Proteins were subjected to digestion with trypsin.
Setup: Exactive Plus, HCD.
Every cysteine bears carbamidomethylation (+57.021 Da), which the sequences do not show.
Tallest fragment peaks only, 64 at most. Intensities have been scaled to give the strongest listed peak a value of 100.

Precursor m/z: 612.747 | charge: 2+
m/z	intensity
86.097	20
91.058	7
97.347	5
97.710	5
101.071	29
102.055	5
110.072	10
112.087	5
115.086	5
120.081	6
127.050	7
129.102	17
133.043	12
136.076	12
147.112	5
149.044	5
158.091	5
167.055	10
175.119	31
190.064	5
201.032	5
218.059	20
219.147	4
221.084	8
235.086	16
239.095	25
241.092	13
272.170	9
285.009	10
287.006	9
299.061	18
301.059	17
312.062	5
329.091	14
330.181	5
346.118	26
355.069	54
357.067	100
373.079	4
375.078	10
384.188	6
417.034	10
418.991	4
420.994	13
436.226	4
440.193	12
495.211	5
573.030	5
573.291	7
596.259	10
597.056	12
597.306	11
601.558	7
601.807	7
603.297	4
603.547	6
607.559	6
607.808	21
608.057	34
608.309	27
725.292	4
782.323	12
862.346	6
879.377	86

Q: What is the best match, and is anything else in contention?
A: CGQPGECFNR, confident

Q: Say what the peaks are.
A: y1 (175.119); y3 (436.226); y4 (596.259); y6 (782.323); y7 (879.377); y7²⁺ (440.193); b2 (218.059); b3 (346.118); y1-NH3 (158.091); y7-NH3 (862.346); y8-H2O²⁺ (495.211); b3-NH3 (329.091); a1 (133.043); a2 (190.064); immonium Q (101.071); immonium E (102.055); immonium R-NH3 (112.087); immonium F (120.081)

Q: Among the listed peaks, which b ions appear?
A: b2 and b3.

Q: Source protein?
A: Cobalt-factor II C20-methyltransferase (Moth_1091, Q2RJI4), residues 204 to 213; the same sequence is also encoded elsewhere (other genes: 1).